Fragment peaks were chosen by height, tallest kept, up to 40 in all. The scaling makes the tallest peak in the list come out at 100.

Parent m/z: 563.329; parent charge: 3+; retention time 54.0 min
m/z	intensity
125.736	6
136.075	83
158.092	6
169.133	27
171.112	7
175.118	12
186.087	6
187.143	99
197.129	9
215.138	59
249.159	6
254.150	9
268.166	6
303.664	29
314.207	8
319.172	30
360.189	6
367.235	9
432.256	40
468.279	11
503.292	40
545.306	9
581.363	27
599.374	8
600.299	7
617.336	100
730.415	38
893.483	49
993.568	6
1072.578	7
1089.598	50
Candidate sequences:
  TLVATLPVYLNALSGR (prob. 99%)
Modifications: none
Molecular formula: C77H130N20O22
Calculated mass: 1686.9669 Da
Share of listed intensity explained: 88%
Backbone bonds with an ion: 10 of 15
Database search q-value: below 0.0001
Protein match: Protein translocase subunit SecA (secA, A0A103QNP4)
Neutral mass: 1686.965 Da
Assignments:
| m/z | ion |
|---|---|
| 136.08 | imm(Y) |
| 158.09 | y1-17 |
| 171.11 | int. VA |
| 175.12 | y1 |
| 186.09 | int. NA |
| 187.14 | a2 |
| 197.13 | b2-18 |
| 215.14 | b2 |
| 314.21 | b3 |
| 319.17 | y3 |
| 360.19 | int. PVY |
| 367.24 | b4-18 |
| 432.26 | y4 |
| 468.28 | b5-18 |
| 503.29 | y5 |
| 545.31 | y10^2 |
| 581.36 | b6-18 |
| 599.37 | b6 |
| 617.34 | y6 |
| 730.42 | y7 |
| 893.48 | y8 |
| 1072.58 | y10-17 |
| 1089.60 | y10 |

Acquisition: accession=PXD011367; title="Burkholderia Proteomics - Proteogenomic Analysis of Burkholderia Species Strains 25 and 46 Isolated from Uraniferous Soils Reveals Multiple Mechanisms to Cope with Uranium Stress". Sample from Burkholderia sp. H5.7(2011). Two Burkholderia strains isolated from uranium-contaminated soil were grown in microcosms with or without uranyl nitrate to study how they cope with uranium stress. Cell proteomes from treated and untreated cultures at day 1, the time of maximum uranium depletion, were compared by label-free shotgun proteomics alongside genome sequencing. Sample conditions: strain: SRS-46; genome: SAMN08567954; material: cells; treatment: untreated (no uranium); dose: 0 µM uranium; time: 1 day; medium: 4 M medium with 0.04% yeast extract. Digestion of the proteins employed trypsin. MS/MS acquired on Q Exactive.